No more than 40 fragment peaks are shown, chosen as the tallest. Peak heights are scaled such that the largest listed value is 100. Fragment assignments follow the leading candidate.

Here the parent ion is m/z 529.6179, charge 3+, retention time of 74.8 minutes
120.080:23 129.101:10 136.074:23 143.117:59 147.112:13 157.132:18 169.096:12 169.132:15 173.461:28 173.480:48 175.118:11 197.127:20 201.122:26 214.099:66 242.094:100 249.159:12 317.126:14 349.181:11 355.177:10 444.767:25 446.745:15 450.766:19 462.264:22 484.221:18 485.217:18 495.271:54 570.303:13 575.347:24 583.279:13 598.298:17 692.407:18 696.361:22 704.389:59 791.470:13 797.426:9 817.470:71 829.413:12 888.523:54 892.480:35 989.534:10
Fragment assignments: 136.074 immonium Y, 175.118 y1, 317.126 b3, 446.745 y8 2+, 485.217 b5, 495.271 y9 2+, 570.303 a6, 575.347 internal PAIPPV, 583.279 y5, 598.298 b6, 696.361 y6, 892.480 y8, 989.534 y9
Putative peptide: C[Carbamidomethyl]GVPAIPPVITGYSR [0.99]
Elemental formula: C71H115N19O20S | Precursor mass error: +2.0 ppm | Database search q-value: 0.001 | Neutral mass: 1585.832 Da | Peptide ends: one end was not made by the enzyme | Order not fixed by the main ion series: C1-V3, P4-A5, P8-V9, T11-S14

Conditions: The material is from Labeo rohita. Conditions of this sample: material: intestine tissue; treatment: vehicle (PBS injection); time: 48 hours post infection. Digest: trypsin. Fragmentation: HCD; instrument: Orbitrap Fusion.